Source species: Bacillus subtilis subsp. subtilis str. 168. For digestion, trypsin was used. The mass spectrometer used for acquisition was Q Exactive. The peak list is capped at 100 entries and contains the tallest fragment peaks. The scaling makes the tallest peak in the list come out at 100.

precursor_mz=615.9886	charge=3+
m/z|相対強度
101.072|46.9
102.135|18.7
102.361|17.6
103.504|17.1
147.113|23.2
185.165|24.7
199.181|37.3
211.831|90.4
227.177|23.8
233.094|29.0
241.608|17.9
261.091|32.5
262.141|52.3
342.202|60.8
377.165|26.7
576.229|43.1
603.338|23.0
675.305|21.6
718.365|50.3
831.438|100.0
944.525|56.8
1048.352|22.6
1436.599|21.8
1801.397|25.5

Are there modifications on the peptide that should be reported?
Nope.

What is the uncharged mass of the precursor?
Taking the proton mass 1.00728 off the m/z and then multiplying by 3 gives 1844.944 Da.

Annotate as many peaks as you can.
147.11 [y(1) +K]; 262.14 [y(2) +D]; 377.17 [y(3) +D]; 603.34 [y(5) +LL]; 718.37 [y(6) +D]; 831.44 [y(7) +L]; 944.53 [y(8) +L]; 261.09 [b(2) +ME]; 576.23 [b(5) +SDL]; 675.31 [b(6) +V]; 233.09 [a(2)]; 199.18 [internal-LL-CO]; 227.18 [internal-LL]; 342.20 [internal-LLD]; 101.07 [Imm-Q]

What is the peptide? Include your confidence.
#1 MESDLVQVLLDLLDDK: 0.99

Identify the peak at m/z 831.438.
The signal at m/z 831.438 is annotated y(7): the last 7 residues (LDLLDDK), charge 1+.

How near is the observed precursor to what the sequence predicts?
Calculated m/z 615.9887 implies an error of -0.1 ppm.